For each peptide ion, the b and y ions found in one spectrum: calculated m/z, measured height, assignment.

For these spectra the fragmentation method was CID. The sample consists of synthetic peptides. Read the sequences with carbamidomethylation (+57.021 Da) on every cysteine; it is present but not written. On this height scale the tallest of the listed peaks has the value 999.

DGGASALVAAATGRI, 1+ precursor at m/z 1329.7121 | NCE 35
942.57 <10> "y10"
1157.66 <10> "y13"
1198.62 <70> "b14"
1214.69 <999> "y14"

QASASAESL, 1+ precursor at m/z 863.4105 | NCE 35
287.14 <30> "b3"
348.18 <20> "y3"
358.17 <70> "b4"
419.21 <40> "y4"
445.20 <120> "b5"
506.25 <170> "y5"
516.24 <220> "b6"
577.28 <150> "y6"
645.28 <999> "b7"
664.31 <519> "y7"
732.32 <809> "b8"
735.35 <30> "y8"

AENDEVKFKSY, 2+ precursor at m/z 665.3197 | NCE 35
201.09 <70> "b2"
269.11 <240> "y2"
315.13 <40> "b3"
397.21 <180> "y3"
430.16 <150> "b4"
450.74 <10> "y7^2"
508.26 <30> "y8^2"
531.27 <280> "b9^2"
544.28 <310> "y4"
559.20 <100> "b5"
565.28 <989> "y9^2"
574.78 <999> "b10^2"
629.80 <120> "y10^2"
658.27 <20> "b6"
672.37 <210> "y5"
771.44 <290> "y6"
786.36 <60> "b7"
900.48 <190> "y7"
933.43 <320> "b8"
1015.51 <110> "y8"
1061.53 <480> "b9"
1129.55 <140> "y9"
1148.56 <20> "b10"